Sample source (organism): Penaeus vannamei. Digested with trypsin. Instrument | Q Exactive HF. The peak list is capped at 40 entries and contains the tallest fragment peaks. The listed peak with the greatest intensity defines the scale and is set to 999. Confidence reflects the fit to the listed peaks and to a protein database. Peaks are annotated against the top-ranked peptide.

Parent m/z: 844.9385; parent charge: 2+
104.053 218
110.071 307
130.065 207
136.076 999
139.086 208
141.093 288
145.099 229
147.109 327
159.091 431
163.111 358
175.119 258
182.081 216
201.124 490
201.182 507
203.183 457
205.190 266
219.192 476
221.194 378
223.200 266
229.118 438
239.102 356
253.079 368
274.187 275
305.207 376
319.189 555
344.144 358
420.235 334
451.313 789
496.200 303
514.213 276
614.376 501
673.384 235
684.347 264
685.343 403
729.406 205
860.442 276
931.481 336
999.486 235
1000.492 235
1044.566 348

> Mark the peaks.
Imm-M = 104.053 | Imm-Y = 136.076 | a2 = 201.124 | b2 = 229.118 | b3 = 344.144 | y1 = 451.313 | b5-H2O = 514.213 | y2 = 614.376 | y3 = 729.406 | y4 = 860.442 | y5 = 931.481 | y6 = 1044.566

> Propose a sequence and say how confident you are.
DLDSTILAMDYK[iTRAQ8plex] - 99%

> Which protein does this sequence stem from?
Serpin 3 (A0A0A0U6U7), residues 247 to 258; the same sequence is also encoded elsewhere (other genes: 1).

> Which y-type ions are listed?
y1, y2, y3, y4, y5 and y6.